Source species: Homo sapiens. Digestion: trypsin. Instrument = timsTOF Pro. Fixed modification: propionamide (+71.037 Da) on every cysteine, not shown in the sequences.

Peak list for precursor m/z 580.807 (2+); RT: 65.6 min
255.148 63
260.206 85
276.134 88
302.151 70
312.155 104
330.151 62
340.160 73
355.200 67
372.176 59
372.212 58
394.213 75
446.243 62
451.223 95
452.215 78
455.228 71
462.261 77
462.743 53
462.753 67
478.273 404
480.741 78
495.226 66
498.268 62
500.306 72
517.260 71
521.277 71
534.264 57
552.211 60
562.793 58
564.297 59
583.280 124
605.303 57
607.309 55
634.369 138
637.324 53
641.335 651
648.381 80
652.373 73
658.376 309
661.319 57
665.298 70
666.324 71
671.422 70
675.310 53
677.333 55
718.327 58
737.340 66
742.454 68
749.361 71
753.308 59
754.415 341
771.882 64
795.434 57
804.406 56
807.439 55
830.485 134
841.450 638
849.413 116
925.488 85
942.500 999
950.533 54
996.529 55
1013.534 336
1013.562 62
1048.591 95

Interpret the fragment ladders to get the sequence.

With m/z 580.807 and charge 2+, the precursor has a neutral mass of 1159.599 Da.

Take water plus a proton (19.018) as the start and read the y series from the C-terminus:
y ion 478.273: +459.255 = an unassigned stretch
y ion 641.335: +163.062 = Y
y ion 754.415: +113.080 = L/I
y ion 841.450: +87.035 = S
y ion 942.500: +101.050 = T
y ion 1013.534: +71.034 = A
Going from the last y ion to the whole peptide (MH+): 147.07 = F

Sequence with mass gaps: FATSLY[459.255 Da]. Leu and Ile weigh the same, so both are written L.

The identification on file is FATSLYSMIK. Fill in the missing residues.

SMIK weighs 459.252, for the gap of 459.255.
Total: 1159.595 Da calculated, 1159.599 Da from the precursor.

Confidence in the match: 0.99
Explained peaks: 942.500: y8, 641.335: y5, 841.450: y7, 478.273: y4, 754.415: y6, 1013.534: y9, 451.223: internal SLYS, 302.151: b3-H2O, 495.226: internal LYSM, 498.268: y9-H2O++, 462.743: y8-H2O++